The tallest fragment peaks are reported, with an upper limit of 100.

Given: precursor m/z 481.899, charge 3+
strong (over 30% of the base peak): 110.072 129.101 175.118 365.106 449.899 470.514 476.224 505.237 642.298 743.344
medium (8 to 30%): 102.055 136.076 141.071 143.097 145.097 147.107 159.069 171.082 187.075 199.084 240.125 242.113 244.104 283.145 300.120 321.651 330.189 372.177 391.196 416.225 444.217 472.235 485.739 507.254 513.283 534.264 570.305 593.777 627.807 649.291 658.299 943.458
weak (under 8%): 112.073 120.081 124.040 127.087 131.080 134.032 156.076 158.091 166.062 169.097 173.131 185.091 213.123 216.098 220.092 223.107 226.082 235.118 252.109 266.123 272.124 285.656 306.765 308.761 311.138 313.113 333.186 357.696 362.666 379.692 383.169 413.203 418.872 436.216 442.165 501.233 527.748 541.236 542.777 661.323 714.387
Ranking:
1. KENESITHNTDR (99%)
Molecular formula: C57H94N20O24
Calculated mass: 1442.6750 Da
Share of listed intensity explained: 35%
Backbone bonds with an ion: 8 of 11
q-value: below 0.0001
Protein: Palladin (PALLD, A0A8V0Y1W4)
Order not shown by the fragments: N3-E4, S5-I6, T10-D11
Explained peaks: 110.072 = imm H | 505.237 = y4+ | 175.118 = y1+ | 476.224 = parent-NH3+++ | 743.344 = y6+ | 642.298 = y5+ | 658.299 = y11++ | 321.651 = y5++ | 102.055 = imm E | 372.177 = y6++ | 649.291 = y11-H2O++ | 943.458 = y8+ | 593.777 = y10++ | 391.196 = y3+ | 472.235 = y8++ | 242.113 = b4-H2O++ | 527.748 = y9-H2O++ | 158.091 = y1-NH3+ | 501.233 = b4+

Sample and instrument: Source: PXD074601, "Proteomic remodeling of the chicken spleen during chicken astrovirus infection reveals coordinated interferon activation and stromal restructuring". Sample source (organism): Gallus gallus. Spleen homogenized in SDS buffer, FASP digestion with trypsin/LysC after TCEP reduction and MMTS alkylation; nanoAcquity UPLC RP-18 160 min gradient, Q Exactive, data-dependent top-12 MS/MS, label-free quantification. Experimental condition: strain: specific-pathogen-free White Leghorn; material: spleen; time: 4 days post-infection. Peptides were produced with trypsin as the protease. For these measurements the instrument was Q Exactive.